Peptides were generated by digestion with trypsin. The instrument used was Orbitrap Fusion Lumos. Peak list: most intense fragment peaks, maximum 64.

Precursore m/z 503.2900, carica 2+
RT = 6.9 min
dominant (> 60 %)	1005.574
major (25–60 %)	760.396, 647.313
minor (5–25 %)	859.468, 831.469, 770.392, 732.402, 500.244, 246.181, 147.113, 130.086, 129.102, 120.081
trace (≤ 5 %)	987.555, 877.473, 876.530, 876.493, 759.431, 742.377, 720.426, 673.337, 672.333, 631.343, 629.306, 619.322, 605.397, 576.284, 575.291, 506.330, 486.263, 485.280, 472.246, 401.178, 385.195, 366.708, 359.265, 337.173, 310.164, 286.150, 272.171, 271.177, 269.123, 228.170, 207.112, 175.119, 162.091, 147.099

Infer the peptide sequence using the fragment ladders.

For precursor m/z 503.2900 and charge 2+: neutral mass 1004.565 Da.

The y ladder begins at 19.018 (water plus a proton) and is read from the C-terminus:
y1 147.113: +128.095 = K
y2 246.181: +99.068 = V
y3 359.265: +113.084 = L/I
y4 506.330: +147.065 = F
y5 605.397: +99.067 = V
y6 720.426: +115.029 = D
y7 876.530: +156.104 = R
Taking the last y ion from MH+ leaves 129.04 = E

b series, read from the N-terminus, beginning at a proton (1.007):
b2 286.150: +285.143 = a mass that would fit E + R, or V + W
b3 401.178: +115.028 = D
b4 500.244: +99.066 = V
b5 647.313: +147.069 = F
b6 760.396: +113.083 = L/I
b7 859.468: +99.072 = V
Subtract the last b ion from the whole peptide (MH+, less water): 128.09 = K

The peptide comes out as ERDVFLVK, calculated mass 1004.565 Da. Note that the steps do not separate L from I.

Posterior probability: 99%
Annotated peaks: 147.11 [y1], 246.18 [y2], 359.27 [y3], 506.33 [y4], 605.40 [y5], 720.43 [y6], 876.53 [y7], 286.15 [b2], 401.18 [b3], 500.24 [b4], 647.31 [b5], 760.40 [b6], 859.47 [b7], 129.10 [y1-H2O], 130.09 [y1-NH3], 228.17 [y2-H2O], 269.12 [b2-NH3], 629.31 [b5-H2O], 619.32 [a5], 732.40 [a6], 831.47 [a7], 1005.57 [parent], 120.08 [imm F]